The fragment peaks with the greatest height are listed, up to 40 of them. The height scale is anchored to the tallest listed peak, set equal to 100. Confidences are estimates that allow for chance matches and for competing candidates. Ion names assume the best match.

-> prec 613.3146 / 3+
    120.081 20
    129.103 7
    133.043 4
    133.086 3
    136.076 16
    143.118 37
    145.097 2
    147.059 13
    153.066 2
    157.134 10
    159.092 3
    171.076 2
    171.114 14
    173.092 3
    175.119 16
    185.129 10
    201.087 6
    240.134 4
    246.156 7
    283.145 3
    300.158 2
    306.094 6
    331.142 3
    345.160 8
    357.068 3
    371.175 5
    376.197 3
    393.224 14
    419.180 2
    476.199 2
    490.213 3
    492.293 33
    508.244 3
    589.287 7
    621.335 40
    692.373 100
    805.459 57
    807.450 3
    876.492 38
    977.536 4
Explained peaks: y1 +R = 175.119, y2 +A = 246.156, y3 +F = 393.224, y4 +V = 492.293, y5 +E = 621.335, y6 +A = 692.373, y7 +I = 805.459, y8 +A = 876.492, y9 +T = 977.536, b2 +AV = 171.114, b3 +C[+71.0371] = 345.160, b4 +M = 476.199, b5 +I = 589.287, y3-NH3 = 376.197, a2 = 143.118, int TA-CO = 145.097, int IA-CO = 157.134, int TA = 173.092, int IA = 185.129, int AE = 201.087, int AEV = 300.158, int C[+71.0371]M = 306.094, int C[+71.0371]MI = 419.180, int C[+71.0371]MIA = 490.213, Imm-F = 120.081
Sequence: AVC[+71.0371]MIANSTAIAEVFAR (90%)
Molecular formula: C79H132N22O24S2 | Calculated monoisotopic mass: 1836.9226 Da | Error: -0.4 ppm | Matched intensity: 86% | Cleavages seen: 13 of 16 | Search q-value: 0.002 | Protein's organism: Trypanosoma brucei | Observed mass: 1836.922 Da

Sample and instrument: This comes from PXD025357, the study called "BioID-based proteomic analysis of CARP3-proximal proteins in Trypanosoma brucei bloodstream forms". Organism of origin: Trypanosoma brucei. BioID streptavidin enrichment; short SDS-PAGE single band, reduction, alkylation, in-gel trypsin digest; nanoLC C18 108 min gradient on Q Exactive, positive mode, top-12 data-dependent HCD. Sample details: material: cells; time: bloodstream form. The sample was digested using trypsin. Measured on Q Exactive. Fragment m/z values are singly charged equivalents where a charge could be assigned, and as recorded otherwise.